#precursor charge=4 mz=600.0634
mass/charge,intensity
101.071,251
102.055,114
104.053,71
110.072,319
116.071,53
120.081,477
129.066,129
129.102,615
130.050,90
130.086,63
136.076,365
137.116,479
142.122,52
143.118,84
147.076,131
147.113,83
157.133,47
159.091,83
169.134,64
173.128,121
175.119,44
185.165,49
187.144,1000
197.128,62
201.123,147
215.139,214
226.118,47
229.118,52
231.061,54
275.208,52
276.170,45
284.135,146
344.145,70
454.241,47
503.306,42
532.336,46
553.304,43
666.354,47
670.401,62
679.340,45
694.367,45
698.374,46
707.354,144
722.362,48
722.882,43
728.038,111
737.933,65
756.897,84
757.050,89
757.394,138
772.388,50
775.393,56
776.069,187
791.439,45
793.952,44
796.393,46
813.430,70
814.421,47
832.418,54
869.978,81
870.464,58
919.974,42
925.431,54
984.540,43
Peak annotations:
y1 +K	147.113
y2 +K	275.208
y5 +EFF	698.374
y6 +D	813.430
y11++	707.354
y12++ +V	756.897
y14++ +LL	869.978
y19+++	757.050
y20+++ +G	776.069
b2 +AG	129.066
b8	772.388
b10 +LV	984.540
y1-H2O	129.102
y1-NH3	130.086
y6-NH3	796.393
a2	101.071
immonium E	102.055
immonium F	120.081
y12++ 13C	757.394
Hits:
  AGGDETKLLVVDRETDEFFKK: almost certain, 99%
Modified residues: none
Elemental formula: C106H169N27O36
Calculated mass: 2396.2224 Da
Share of listed intensity explained: 36%
Backbone bonds with an ion: 10 of 20
Taxon: Homo sapiens
Observed mass: 2396.224 Da
Order not shown by the fragments: G3-K7, V11-T15, E17-F19

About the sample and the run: Organism: Homo sapiens. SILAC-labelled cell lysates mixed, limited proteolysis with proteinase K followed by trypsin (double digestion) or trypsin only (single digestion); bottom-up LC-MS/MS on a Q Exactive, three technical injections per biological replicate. The sample: strain: MCF-7; material: cell lysate; method: SILAC, Q Exactive; silac pair: MCF-7 vs MCF-7 control. The proteins were cleaved with trypsin. Which fragmentation method? HCD.